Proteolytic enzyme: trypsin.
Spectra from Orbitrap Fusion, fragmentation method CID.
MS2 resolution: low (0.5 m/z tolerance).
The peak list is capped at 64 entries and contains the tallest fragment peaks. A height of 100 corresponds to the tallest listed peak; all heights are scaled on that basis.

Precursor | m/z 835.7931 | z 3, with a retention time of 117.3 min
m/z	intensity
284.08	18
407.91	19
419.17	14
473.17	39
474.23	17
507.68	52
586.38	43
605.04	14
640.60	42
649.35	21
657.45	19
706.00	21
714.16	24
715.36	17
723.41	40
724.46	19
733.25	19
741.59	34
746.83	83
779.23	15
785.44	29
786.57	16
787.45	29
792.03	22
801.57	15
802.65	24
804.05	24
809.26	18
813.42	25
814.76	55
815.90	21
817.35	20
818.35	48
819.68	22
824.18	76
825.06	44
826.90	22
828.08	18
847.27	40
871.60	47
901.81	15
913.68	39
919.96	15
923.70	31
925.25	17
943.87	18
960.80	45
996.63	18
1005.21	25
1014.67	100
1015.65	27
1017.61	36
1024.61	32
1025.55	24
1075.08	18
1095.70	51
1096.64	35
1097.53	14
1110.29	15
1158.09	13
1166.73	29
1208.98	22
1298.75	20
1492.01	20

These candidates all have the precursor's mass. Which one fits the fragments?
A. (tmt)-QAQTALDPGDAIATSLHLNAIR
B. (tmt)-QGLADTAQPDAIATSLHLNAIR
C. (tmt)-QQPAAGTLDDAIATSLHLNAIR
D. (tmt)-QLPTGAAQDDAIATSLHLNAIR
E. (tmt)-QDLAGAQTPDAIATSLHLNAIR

E, (tmt)-QDLAGAQTPDAIATSLHLNAIR.

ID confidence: 0.99
Peak assignments: 473.17 is y4+ or b2+, 586.38 is y5+ or b3+, 605.04 is y11++, 640.60 is y12++, 649.35 is b11++, 657.45 is b4+, 706.00 is b12++, 723.41 is y6+, 724.46 is y6+ M+1, 741.59 is b13++, 746.83 is y14++, 785.44 is b6+, 786.57 is b6+ M+1, 792.03 is b14++, 913.68 is b7+, 923.70 is y8+, 925.25 is y18++, 960.80 is y19++ or b17++, 996.63 is b8-H2O+, 1014.67 is b8+, 1015.65 is b8+ M+1, 1024.61 is y9+, 1025.55 is y9+ M+1, 1095.70 is y10+, 1096.64 is y10+ M+1, 1492.01 is y14+